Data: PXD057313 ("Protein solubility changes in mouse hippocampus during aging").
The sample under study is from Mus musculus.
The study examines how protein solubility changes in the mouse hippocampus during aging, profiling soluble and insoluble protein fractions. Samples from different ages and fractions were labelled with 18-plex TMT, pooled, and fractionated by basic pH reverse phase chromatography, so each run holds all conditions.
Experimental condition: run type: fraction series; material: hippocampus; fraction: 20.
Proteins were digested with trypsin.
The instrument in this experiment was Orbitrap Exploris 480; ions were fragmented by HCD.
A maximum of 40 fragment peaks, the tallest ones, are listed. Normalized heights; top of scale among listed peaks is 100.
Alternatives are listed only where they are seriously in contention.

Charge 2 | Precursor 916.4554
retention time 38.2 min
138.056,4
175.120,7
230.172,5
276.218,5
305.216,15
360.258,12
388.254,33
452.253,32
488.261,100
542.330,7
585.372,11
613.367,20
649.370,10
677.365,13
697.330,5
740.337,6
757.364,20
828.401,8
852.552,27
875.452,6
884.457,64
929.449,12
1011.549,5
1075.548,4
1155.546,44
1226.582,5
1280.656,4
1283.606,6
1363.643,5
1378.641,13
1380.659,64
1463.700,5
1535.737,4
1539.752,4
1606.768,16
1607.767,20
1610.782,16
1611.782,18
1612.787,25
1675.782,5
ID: [+304.2071]-M[+15.9949]PGAPETAPGDGAGAGR
Reliability: 0.99
Modified residues: a TMTpro tag on the N-terminus and oxidation on M1 | Formula: C69[13C]7H123N21[15N]2O27S | Calculated mass: 1830.8855 Da | Error: +5.9 ppm | Explained intensity: 66% | Bond coverage: 9 of 16 | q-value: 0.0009 | From protein: Rho-associated protein kinase (Rock2, F8VPK5) | Residues: 10-26 | Species: Mus musculus | Measured neutral mass: 1830.896 Da
Ions assigned:
175.12,y1
305.22,tag ion
452.25,b1
488.26,y6
542.33,b3-CH4SO
613.37,b4-CH4SO
649.37,a4
677.37,b4
740.34,y9-NH3
757.36,y9
828.40,y10
884.46,prec-CH4SO++
929.45,y11
1011.55,b8-CH4SO
1075.55,b8
1155.55,y13
1226.58,y14
1280.66,b11-CH4SO
1283.61,y15
1363.64,y16-NH3
1380.66,y16